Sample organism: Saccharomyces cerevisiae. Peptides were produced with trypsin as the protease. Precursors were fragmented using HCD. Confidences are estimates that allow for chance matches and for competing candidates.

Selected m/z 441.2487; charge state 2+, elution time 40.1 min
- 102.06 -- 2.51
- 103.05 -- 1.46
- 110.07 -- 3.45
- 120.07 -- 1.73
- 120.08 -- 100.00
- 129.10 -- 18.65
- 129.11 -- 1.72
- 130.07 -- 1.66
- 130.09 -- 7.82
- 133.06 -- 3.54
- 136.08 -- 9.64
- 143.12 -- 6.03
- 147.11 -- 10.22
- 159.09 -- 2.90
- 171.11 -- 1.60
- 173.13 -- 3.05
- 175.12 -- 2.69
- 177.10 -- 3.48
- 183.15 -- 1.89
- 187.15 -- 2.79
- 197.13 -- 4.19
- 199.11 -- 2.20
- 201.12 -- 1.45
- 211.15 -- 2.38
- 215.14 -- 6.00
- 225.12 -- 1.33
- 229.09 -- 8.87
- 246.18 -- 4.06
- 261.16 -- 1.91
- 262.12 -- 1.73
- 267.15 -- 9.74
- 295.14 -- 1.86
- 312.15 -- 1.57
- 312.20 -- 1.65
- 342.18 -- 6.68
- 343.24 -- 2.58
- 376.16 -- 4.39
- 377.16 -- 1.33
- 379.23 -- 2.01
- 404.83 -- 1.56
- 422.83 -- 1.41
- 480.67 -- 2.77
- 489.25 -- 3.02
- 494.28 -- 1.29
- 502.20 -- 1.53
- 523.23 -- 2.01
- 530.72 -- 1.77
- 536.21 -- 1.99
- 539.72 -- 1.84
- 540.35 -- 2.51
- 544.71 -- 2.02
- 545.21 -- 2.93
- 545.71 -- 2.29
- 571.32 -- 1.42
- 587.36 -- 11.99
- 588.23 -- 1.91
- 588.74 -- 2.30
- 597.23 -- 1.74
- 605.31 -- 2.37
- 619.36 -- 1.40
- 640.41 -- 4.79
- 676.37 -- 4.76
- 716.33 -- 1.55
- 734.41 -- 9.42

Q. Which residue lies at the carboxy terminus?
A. The residue is lysine (K).

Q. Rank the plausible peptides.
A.
* FFNNIVK (firm)

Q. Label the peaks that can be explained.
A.
  120.08 immonium F
  129.10 y1-H2O
  130.09 y1-NH3
  147.11 y1
  229.09 internal NN
  246.18 y2
  262.12 internal FN
  267.15 a2
  295.14 b2
  342.18 internal NNI
  376.16 internal FNN
  489.25 internal FNNI
  523.23 b4
  587.36 y5
  734.41 y6

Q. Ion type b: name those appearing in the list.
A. b2 and b4.